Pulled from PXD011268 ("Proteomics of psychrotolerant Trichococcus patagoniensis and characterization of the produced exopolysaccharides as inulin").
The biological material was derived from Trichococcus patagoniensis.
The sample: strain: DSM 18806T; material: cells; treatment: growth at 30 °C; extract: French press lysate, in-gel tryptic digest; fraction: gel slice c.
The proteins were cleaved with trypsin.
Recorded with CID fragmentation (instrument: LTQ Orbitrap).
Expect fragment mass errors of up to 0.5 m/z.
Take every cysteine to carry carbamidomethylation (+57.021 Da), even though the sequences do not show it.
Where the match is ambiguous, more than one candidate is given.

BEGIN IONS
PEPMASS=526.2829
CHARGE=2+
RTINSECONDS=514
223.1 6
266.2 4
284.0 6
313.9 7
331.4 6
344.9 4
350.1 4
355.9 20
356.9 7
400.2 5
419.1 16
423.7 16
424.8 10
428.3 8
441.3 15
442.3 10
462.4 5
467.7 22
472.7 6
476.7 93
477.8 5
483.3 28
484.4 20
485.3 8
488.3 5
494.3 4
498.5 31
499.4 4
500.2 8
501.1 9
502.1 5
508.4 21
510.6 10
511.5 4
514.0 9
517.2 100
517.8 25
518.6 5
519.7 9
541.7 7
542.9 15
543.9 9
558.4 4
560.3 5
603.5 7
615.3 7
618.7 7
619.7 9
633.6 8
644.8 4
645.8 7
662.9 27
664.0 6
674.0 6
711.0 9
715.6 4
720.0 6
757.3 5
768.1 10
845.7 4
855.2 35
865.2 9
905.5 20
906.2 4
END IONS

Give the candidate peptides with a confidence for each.
VPSQENLHK
Confidence in the match: 95%

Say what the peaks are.
855.2 = y7+; 428.3 = y7++; 476.7 = y8++; 768.1 = y6+ or b7+; 517.2 = precursor-H2O++

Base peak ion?
Assignment for m/z 517.2: precursor-H2O++, i.e. the whole peptide after loss of water.

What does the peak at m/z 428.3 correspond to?
m/z 428.3 is labelled y7++, which refers to the last 7 residues (SQENLHK), charge 2+.

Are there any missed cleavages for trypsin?
Missed sites: 0.